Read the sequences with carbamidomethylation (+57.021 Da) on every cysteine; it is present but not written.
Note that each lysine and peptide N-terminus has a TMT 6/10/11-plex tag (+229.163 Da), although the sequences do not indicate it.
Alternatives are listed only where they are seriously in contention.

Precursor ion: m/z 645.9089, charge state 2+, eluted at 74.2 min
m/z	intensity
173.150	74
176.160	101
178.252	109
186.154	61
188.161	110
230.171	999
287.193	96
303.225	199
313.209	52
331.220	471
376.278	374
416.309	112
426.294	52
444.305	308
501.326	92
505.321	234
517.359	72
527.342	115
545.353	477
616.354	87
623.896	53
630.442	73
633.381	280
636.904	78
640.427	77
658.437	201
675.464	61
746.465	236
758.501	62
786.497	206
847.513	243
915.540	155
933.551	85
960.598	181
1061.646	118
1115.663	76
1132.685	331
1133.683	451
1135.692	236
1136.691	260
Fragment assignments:
y1 +K	376.278
y2 +E	505.321
y3 +Q	633.381
y4 +L	746.465
y5 +T	847.513
y6 +L	960.598
b1 +T	331.220
b2 +L	444.305
b3 +T	545.353
b4 +L	658.437
b5 +Q	786.497
b6 +E	915.540
y3-NH3	616.354
b2-H2O	426.294
b3-H2O	527.342
b4-H2O	640.427
a1	303.225
a2	416.309
a3	517.359
a4	630.442
a5	758.501
p-H2O++	636.904
whole tag	230.171
Candidates, best first:
1. TLTLQEK 99%
Modified residues: only the fixed ones | Chemical formula: C52[13C]8H105N11[15N]2O17 | Bonds covered: 6 of 6 | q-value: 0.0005 | Source protein: Glycosyl transferase family 2 (Dhaf_4188, B8FTV3) | Location: 300-306 | Taxon: Desulfitobacterium hafniense | Order not fixed by the main ion series: none

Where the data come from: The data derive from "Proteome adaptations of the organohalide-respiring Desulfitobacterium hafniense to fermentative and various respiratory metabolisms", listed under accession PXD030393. Source organism: Desulfitobacterium hafniense DCB-2. Sample details: strain: DCB-2; material: cells; extract: OFF-Gel peptide fraction; fraction: 07. Enzymatic digestion was performed using trypsin. MS instrument: Orbitrap Fusion Lumos | fragmentation: HCD.